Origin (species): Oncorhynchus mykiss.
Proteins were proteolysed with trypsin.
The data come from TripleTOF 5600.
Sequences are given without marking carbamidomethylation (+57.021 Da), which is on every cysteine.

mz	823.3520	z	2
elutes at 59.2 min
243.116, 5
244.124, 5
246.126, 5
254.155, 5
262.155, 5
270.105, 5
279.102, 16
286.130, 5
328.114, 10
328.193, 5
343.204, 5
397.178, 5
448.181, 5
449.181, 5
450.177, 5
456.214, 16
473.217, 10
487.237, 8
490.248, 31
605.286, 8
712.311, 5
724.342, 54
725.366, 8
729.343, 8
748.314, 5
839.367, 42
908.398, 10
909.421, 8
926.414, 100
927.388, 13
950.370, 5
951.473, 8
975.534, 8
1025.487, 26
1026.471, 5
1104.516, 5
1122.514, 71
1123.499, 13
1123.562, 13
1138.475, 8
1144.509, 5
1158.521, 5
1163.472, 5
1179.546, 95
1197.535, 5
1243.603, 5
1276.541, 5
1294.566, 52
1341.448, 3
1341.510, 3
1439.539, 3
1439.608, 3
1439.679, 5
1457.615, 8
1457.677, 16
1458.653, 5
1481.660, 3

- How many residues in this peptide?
  Length: 15 residues.

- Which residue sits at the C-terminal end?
  The residue is arginine (R).

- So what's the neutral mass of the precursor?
  The expression (m/z − 1.00728) × 2 evaluates to 1644.689 Da.

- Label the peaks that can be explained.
  262.155 (y2) | 270.105 (internal DGP) | 473.217 (y4-NH3) | 490.248 (y4) | 724.342 (y6) | 839.367 (y7) | 908.398 (y8-H2O) | 926.414 (y8) | 1025.487 (y9) | 1104.516 (y10-H2O) | 1122.514 (y10) | 1179.546 (y11) | 1276.541 (y12-H2O) | 1294.566 (y12) | 1439.608 (y13-H2O) | 1457.615 (y13)

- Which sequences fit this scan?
  GMYDGPVSDFSPMSR
Match confidence: 0.99

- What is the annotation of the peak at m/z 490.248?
  Ion y4 is the peak at m/z 490.248: the last 4 residues (PMSR), charge 1+.